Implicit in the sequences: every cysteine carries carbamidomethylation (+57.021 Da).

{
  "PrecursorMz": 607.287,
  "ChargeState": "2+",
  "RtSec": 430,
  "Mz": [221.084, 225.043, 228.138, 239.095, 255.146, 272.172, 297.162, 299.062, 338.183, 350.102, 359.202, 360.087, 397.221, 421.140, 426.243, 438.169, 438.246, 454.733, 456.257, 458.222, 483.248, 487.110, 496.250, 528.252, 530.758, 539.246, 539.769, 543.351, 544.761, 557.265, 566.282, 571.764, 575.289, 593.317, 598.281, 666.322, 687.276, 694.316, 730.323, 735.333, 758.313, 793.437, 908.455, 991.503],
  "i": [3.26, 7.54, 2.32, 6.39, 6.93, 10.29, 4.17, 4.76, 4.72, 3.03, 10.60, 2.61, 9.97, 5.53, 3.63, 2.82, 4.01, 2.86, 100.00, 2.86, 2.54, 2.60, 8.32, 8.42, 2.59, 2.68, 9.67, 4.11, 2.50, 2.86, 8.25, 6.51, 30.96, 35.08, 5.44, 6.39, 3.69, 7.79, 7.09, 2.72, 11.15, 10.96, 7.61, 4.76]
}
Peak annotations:
272.172	y2
359.202	y3
456.257	y4
593.317	y5
297.162	y5++
793.437	y6
397.221	y6++
908.455	y7
454.733	y7++
528.252	y8++
571.764	y9++
421.140	b4
758.313	b6
255.146	y2-NH3
438.246	y4-H2O
991.503	y8-CH4SO
496.250	y8-CH4SO++
539.769	y9-CH4SO++
694.316	b6-CH4SO
730.323	a6
575.289	p-CH4SO++
598.281	p-H2O++
338.183	internal K(+72.02)H
350.102	internal SM(+15.99)D
Peptide call: ASM(+15.99)DK(+72.02)HPSPR
Certainty: good
Modified residues: oxidation on M3 and lactylation on K5
Elemental formula: C49H80N16O18S
Matched intensity: 80%
Observed mass: 1212.559 Da
Residues whose order the peaks leave open: P9-R10

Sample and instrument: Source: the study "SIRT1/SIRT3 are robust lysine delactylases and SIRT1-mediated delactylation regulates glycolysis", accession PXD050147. Origin (species): Homo sapiens. Recorded for this sample: strain: HepG2; material: cells; health: hepatoblastoma; genotype: SIRT1 knockout; extract: lysine lactylation peptide enrichment (pan anti-Kla). Digestion was done with trypsin. Recorded with HCD fragmentation (instrument: Q Exactive HF).